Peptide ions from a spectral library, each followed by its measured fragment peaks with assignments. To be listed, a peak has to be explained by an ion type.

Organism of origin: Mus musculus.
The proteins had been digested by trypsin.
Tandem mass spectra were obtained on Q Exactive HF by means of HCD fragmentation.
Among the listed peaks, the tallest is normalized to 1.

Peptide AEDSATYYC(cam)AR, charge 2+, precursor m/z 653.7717
173.09 [0.754][a2]  174.10 [0.030][a2+i]
175.12 [0.108][y1]  185.06 [0.044][int(DS-H2O)]
201.09 [0.573][b2]  203.07 [0.104][int(DS)]
227.07 [0.043][int(ED-H2O)]  242.11 [0.040][int(SAT-H2O)]
245.08 [0.116][int(ED)]  246.16 [0.062][y2]
256.09 [0.100][int(DSA-H2O)]  260.13 [0.028][int(SAT)]
265.12 [0.031][int(TY)]  274.10 [0.053][int(DSA)]
298.10 [0.042][b3-H2O]  316.11 [0.250][b3]
375.15 [0.031][a4]  385.13 [0.103][b4-H2O]
389.16 [0.078][y3-NH3]  403.15 [0.081][b4]
406.19 [0.194][y3]  428.18 [0.068][int(TYY)]
474.18 [0.035][b5]  544.72 [0.029][y9-H2O^2]
552.23 [0.054][y4-NH3]  557.22 [0.031][b6-H2O]
569.25 [0.479][y4]  732.31 [0.618][y5]
833.36 [1.000][y6]  886.39 [0.053][y7-H2O]
904.40 [0.493][y7]  991.43 [0.457][y8]
1088.44 [0.124][y9-H2O]  1106.46 [0.724][y9]
Confidence: 99%